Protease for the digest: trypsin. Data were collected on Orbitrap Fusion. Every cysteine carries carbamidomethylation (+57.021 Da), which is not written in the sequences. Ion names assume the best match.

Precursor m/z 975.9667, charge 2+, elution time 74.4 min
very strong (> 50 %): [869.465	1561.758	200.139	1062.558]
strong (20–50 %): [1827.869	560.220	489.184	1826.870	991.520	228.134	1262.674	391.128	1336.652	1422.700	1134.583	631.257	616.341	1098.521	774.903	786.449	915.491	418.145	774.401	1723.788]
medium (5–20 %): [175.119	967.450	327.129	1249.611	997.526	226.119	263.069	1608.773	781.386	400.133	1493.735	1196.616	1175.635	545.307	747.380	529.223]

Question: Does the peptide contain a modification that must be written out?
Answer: The answer is no.

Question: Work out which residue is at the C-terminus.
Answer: It is lysine (K).

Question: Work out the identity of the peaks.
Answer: 991.520 y8 | 1062.558 y9 +A | 1175.635 y10 +I | 1262.674 y11 +S | 1422.700 y12 +C | 1493.735 y13 +A | 747.380 y13++ | 1608.773 y14 +D | 1723.788 y15 +D | 228.134 b2 +NL | 529.223 b5 +DDA | 200.139 a2 | 967.450 precursor-NH3++

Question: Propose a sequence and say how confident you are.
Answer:
1) NLDDACSIAGERPEYIK - firm, 99%

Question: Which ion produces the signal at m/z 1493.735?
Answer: The peak at m/z 1493.735 is the ion y13, which here means the last 13 residues (ACSIAGERPEYIK), charge 1+.

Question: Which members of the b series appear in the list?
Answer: b2 and b5.

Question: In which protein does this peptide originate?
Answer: Lipoprotein, putative (SPO3414, Q5LMZ8, Ruegeria pomeroyi), residues 27 to 43.

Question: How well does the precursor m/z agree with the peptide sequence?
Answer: From the calculated m/z, 975.9649, an error of +1.8 ppm follows.